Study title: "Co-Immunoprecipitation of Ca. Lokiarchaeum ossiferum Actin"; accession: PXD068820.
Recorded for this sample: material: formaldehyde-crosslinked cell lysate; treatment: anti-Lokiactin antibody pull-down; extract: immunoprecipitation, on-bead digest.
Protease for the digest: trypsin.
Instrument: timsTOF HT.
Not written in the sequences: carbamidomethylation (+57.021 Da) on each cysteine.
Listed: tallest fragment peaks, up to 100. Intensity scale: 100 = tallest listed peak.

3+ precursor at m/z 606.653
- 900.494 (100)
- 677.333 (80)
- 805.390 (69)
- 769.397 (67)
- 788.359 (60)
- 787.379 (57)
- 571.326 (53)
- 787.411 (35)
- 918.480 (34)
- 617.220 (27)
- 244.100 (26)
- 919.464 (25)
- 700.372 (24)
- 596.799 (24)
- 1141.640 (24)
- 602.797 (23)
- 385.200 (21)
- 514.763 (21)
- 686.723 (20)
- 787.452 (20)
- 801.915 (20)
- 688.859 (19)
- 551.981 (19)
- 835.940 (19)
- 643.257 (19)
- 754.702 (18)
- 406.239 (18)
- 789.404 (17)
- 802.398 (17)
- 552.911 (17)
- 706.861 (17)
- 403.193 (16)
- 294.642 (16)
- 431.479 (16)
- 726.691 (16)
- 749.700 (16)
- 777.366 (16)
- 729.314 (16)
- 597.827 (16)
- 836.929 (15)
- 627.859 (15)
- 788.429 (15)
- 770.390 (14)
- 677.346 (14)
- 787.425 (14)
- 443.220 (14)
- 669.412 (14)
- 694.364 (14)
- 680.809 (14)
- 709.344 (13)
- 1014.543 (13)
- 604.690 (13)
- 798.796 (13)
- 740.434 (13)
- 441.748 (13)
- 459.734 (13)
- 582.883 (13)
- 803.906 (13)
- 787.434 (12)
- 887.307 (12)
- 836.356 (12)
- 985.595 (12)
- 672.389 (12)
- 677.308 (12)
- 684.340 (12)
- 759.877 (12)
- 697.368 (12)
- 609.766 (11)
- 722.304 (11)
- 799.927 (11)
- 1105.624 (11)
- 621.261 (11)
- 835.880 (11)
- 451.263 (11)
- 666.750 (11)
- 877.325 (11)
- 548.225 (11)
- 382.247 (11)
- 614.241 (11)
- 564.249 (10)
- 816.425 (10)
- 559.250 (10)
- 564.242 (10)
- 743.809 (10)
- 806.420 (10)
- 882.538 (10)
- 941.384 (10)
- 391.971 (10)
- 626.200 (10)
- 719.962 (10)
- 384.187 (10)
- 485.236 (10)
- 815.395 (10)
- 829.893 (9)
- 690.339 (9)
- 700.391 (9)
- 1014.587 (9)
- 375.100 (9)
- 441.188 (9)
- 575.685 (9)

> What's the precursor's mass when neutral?
Neutral mass: 1816.937 Da; formula: (m/z − 1.00728) × 3.

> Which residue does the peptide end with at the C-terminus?
Lysine, written K.

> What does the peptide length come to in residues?
15 amino acid residues.

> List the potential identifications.
FRLPDASLLQICQEK
Confidence: 99%

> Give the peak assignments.
b8	900.494
y5	677.333
y6	805.390
b7-H2O	769.397
y6-NH3	788.359
y6-H2O	787.379
b10^2	571.326
b7	787.411
y7	918.480
b6	700.372
b10	1141.640
b7-H2O^2	385.200
y14^2	835.940
y6^2	403.193
b11^2	627.859
b7-NH3	770.390
y8-NH3	1014.543
b8-H2O^2	441.748
y7^2	459.734
y4	564.242